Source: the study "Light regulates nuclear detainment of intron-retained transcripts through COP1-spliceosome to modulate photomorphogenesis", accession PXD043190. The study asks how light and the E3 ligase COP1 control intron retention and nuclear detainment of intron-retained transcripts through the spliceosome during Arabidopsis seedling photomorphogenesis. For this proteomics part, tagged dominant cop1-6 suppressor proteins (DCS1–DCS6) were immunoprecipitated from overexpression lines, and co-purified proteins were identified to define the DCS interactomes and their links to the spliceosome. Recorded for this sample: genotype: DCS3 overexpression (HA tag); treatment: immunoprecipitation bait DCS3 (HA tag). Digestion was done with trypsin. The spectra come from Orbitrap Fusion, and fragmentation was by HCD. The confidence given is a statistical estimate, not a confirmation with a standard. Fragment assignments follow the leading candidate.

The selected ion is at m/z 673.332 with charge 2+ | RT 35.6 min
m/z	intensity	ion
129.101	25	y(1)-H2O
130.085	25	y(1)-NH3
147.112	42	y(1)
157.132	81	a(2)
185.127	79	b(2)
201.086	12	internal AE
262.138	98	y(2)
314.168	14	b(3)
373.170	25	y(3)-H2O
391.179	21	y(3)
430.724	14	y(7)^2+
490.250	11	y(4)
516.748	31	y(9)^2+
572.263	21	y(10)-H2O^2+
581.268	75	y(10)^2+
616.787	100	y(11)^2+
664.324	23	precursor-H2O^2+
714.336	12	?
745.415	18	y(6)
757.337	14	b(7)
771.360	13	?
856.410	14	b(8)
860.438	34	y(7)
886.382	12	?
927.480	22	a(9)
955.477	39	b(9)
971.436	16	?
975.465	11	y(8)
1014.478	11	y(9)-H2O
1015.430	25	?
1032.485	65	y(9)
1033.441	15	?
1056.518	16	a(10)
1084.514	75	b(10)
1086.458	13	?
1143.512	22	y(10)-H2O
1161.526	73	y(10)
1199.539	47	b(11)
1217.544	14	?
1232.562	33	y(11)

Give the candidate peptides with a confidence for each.
LAEGDDRVVEDK (prob. 0.99)